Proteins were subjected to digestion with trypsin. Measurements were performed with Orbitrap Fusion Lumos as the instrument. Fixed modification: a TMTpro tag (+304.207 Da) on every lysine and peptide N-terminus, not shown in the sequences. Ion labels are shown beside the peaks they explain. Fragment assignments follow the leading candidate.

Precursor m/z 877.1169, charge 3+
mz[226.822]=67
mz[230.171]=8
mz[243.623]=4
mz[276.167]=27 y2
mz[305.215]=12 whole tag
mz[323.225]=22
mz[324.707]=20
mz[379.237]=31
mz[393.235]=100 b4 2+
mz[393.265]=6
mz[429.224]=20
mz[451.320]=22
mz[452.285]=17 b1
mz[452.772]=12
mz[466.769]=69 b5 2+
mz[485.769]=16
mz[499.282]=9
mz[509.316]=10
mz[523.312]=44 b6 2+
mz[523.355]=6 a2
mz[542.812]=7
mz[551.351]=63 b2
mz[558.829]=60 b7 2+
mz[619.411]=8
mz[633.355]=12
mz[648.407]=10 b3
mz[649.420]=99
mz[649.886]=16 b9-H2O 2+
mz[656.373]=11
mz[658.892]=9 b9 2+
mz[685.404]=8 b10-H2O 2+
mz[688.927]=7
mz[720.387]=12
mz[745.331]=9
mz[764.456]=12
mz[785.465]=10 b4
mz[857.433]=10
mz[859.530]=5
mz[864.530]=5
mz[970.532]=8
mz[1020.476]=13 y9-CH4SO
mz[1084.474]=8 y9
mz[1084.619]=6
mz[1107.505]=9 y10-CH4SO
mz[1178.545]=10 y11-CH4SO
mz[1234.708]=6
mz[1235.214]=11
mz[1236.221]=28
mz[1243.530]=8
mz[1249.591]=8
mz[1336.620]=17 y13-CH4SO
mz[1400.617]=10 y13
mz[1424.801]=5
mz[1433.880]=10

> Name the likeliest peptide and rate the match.
FVPHFIALSAASPYM(ox)QGTDTR
Estimated confidence: near certain, 99%
Other candidates: none

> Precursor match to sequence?
The calculated m/z is 877.1183, so the error is -1.6 ppm.

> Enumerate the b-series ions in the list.
b1, b2, b3, b4, b5, b6, b7 and b9.